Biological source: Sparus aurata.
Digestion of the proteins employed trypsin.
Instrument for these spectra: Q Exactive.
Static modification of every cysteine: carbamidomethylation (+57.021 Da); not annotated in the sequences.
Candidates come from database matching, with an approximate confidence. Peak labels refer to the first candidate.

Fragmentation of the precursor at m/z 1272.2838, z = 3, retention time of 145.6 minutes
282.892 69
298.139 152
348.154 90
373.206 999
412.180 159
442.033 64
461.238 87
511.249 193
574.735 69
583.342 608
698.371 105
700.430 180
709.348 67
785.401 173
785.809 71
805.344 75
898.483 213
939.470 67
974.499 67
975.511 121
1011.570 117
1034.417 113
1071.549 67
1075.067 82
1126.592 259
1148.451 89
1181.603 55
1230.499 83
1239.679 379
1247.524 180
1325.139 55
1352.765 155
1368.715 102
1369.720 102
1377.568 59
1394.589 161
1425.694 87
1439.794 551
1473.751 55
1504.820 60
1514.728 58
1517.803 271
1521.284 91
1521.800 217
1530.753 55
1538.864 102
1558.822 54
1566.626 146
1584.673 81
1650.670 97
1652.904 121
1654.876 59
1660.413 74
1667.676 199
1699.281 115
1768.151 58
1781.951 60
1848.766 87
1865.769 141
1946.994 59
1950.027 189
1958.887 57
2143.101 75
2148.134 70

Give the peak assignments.
- 373.206: y3 +PEK
- 583.342: y5 +PI
- 698.371: y6 +D
- 785.401: y7 +S
- 898.483: y8 +L
- 1011.570: y9 +I
- 1126.592: y10 +D
- 1239.679: y11 +L
- 1352.765: y12 +I
- 1439.794: y13 +S
- 1538.864: y14 +V
- 1652.904: y15 +N
- 1781.951: y16 +E
- 1950.027: y18 +PA
- 975.511: y18^2
- 2148.134: y20 +PT
- 805.344: b7
- 1034.417: b9 +ND
- 1148.451: b10 +N
- 574.735: b10^2
- 1247.524: b11 +V
- 1394.589: b12 +F
- 1566.626: b14 +GD
- 1667.676: b15 +T
- 1865.769: b17 +PT
- 1230.499: b11-NH3
- 1377.568: b12-NH3
- 1650.670: b15-NH3
- 1848.766: b17-NH3
- 298.139: internal PAE
- 412.180: internal PAEN
- 511.249: internal PAENV

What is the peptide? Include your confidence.
- FENNKGDNDNVFGDTPTPAENVSILDILSDPIPEK: 99%

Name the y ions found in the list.
y3, y5, y6, y7, y8, y9, y10, y11, y12, y13, y14, y15, y16, y18 and y20.

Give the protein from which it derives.
Phosphatidylinositol transfer protein cytoplasmic 1b (pitpnc1b, A0A671XKD9), residues 113 to 147.